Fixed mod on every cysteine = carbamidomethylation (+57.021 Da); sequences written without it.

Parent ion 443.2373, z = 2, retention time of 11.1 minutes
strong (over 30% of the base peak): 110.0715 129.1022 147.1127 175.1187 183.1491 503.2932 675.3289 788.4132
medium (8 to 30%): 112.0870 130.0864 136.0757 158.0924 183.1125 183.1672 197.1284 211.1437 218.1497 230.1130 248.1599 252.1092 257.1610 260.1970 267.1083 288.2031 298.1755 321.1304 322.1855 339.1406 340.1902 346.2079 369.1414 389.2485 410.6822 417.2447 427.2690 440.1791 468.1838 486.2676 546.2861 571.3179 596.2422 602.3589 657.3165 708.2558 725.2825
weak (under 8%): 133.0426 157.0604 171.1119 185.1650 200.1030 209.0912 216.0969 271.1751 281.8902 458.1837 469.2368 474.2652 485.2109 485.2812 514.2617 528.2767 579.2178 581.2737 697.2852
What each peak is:
  175.1187 y1 +R
  288.2031 y2 +L
  417.2447 y3 +E
  546.2861 y4 +E
  675.3289 y5 +E
  211.1437 b2 +LP
  340.1902 b3 +E
  158.0924 y1-NH3
  271.1751 y2-NH3
  528.2767 y4-H2O
  657.3165 y5-H2O
  183.1491 a2
  112.0870 imm(R-NH3)
Possible peptides:
1. LPEEELR (possible)
2. LPEEEIR (possible)
3. PLEEELR (unlikely)
4. PLEEAGAAK (unlikely)

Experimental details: Digestion of the proteins employed trypsin. Data were collected with HCD fragmentation on Q Exactive.